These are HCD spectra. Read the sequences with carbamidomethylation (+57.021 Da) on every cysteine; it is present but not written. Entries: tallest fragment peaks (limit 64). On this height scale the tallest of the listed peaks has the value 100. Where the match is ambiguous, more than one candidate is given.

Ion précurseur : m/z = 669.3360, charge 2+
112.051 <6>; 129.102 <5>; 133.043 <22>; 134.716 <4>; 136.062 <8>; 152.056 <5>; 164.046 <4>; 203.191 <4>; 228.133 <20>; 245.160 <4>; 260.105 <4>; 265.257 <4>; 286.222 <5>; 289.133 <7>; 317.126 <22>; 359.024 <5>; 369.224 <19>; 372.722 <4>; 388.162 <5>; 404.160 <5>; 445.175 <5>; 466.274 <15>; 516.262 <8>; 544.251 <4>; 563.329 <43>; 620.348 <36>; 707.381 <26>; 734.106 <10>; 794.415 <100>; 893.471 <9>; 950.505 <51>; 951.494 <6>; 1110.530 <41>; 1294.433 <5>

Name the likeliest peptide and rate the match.
GAVCGVSSGPPPPR
ID confidence: 99%

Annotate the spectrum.
y8+ at 794.42 | y10+ at 950.51 | y5+ at 563.33 | y11+ at 1110.53 | y6+ at 620.35 | y7+ at 707.38 | internal VCG at 317.13 | Imm-C(cam) at 133.04 | b3+ at 228.13 | y3+ at 369.22 | y4+ at 466.27 | y9+ at 893.47 | b4+ at 388.16 | internal CGVS at 404.16 | b6+ at 544.25 | internal VC at 260.11

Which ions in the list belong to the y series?
y3, y4, y5, y6, y7, y8, y9, y10 and y11.